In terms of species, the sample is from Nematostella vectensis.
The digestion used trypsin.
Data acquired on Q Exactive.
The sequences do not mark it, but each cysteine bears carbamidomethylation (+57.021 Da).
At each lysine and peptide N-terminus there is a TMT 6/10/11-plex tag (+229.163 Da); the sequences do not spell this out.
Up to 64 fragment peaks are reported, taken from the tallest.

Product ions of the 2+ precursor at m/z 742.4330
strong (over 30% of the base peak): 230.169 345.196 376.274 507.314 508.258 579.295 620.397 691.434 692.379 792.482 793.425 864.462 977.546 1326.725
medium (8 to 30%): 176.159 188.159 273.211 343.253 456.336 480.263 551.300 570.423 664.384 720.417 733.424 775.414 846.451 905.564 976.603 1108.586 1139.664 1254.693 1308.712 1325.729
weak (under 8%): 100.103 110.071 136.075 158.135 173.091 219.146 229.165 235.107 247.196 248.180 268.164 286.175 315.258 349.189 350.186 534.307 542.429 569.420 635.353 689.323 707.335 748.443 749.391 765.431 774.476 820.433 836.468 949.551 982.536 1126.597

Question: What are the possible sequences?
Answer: DYALTAIMK, 0.99

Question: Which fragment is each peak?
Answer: 230.169 = whole tag, 579.295 = b3, 345.196 = b1, 507.314 = y2, 376.274 = y1, 864.462 = b6, 692.379 = b4, 792.482 = y5, 508.258 = b2, 793.425 = b5, 977.546 = b7, 691.434 = y4, 620.397 = y3, 905.564 = y6, 846.451 = b6-18, 480.263 = a2, 1139.664 = y8, 976.603 = y7, 733.424 = precursor-18^2, 551.300 = a3, 775.414 = b5-18, 664.384 = a4, 1108.586 = b8, 949.551 = a7, 836.468 = a6, 136.075 = immonium Y, 765.431 = a5, 286.175 = internal-ALT, 173.091 = internal-TA, 268.164 = internal-ALT-18, 235.107 = internal-YA, 774.476 = y5-18

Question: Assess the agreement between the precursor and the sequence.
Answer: Theoretical m/z 742.4334; mass error -0.5 ppm.

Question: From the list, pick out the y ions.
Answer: y1, y2, y3, y4, y5, y6, y7 and y8.